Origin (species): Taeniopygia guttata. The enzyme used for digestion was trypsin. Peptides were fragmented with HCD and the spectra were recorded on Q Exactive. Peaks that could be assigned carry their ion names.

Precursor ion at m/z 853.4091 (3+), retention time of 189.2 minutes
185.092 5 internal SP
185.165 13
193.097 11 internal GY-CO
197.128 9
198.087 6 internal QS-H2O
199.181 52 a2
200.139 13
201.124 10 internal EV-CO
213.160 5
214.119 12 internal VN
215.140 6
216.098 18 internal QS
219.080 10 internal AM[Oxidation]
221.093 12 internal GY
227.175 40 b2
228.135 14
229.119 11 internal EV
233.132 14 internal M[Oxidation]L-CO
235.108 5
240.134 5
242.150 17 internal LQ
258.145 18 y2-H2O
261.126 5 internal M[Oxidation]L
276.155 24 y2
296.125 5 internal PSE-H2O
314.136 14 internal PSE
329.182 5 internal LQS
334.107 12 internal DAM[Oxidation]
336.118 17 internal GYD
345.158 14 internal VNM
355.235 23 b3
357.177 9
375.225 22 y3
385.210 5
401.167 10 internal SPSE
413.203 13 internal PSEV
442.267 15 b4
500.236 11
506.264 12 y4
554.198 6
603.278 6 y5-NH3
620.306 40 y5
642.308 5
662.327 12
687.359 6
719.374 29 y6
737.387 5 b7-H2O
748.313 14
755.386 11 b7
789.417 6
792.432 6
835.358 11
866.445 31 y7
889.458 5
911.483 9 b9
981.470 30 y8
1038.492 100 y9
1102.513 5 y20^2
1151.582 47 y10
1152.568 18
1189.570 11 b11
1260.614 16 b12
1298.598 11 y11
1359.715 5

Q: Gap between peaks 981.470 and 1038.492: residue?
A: gap=57.022; residue=glycine (G); residue mass=57.021

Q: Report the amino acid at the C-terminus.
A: Lysine (K).

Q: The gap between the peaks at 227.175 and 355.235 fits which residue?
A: Gap 128.060: glutamine (Q), residue mass 128.059.

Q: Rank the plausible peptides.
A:
* ILQSPSEVGYDAM[Oxidation]LGDFVNMVEK	confident, 99%